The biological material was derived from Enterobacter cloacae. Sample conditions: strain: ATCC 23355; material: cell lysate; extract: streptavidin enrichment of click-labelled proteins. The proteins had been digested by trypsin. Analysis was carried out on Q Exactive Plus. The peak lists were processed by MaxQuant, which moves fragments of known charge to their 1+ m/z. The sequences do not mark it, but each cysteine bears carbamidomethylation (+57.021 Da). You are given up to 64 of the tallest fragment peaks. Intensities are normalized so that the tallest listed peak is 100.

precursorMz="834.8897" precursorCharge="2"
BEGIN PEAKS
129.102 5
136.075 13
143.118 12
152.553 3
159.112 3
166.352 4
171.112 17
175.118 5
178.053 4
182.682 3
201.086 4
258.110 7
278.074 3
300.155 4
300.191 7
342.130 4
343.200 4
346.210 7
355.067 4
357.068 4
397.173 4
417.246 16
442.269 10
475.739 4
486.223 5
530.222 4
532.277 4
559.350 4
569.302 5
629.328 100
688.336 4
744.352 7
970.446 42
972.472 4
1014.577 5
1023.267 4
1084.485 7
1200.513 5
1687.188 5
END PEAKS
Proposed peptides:
#1 VAEGIDNPEDPDAAQK | confident
PTMs: none | Mass error: +0.6 ppm | Explained intensity: 66% | Backbone bonds with an ion: 9 of 15 | Source protein: Phage tail sheath protein (HWQ14_08380, A0A7H8UCX9) | Protein positions: 86-101
Assigned peaks: y1-H2O 129.102; a2 143.118; b2 171.112; int(AE) 201.086; int(AEG) 258.110; b3 300.155; int(PED) 342.130; y3 346.210; y4 417.246; y5 532.277; y6 629.328; y7 744.352; y9 970.446; y10 1084.485